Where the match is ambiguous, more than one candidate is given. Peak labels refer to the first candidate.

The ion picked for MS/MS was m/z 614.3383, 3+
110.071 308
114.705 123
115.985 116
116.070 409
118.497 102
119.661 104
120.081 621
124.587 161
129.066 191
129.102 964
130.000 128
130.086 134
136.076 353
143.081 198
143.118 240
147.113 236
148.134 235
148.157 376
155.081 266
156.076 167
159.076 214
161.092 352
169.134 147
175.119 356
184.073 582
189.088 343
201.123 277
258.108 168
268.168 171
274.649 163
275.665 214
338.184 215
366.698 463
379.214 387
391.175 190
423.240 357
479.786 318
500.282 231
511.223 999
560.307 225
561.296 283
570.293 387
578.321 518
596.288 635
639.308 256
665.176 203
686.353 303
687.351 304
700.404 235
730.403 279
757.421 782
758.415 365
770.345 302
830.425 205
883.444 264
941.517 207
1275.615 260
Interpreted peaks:
- immonium F, 120.081
- b5, 578.321
- b7²⁺, 366.698
- y3, 423.240
- y1, 175.119
- b9²⁺, 479.786
- immonium H, 110.071
- y6, 770.345
- b5-NH3, 561.296
- y7, 883.444
- y5, 639.308
- a2, 143.118
- b5-H2O, 560.307
- b6²⁺, 338.184
- b9-NH3, 941.517
- int(PGL), 268.168
Putative peptide: AVRNHPGLLLMDTTFR [high, 90%]
Calculated mass: 1839.9778 Da
Error: +8.3 ppm
Explained intensity: 29%
Bond coverage: 8 of 15
Source protein: Pyruvate carboxylase, mitochondrial (PC, P11498)
Organism: Homo sapiens
Neutral mass: 1839.993 Da

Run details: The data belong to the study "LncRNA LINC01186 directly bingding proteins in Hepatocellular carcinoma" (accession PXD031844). Taxon: Homo sapiens. Experimental condition: strain: HepG2; material: cell lysate; extract: RNA pulldown, in-gel tryptic digest. Enzymatic digestion was performed using trypsin. Instrument = Orbitrap Fusion; fragmentation = HCD.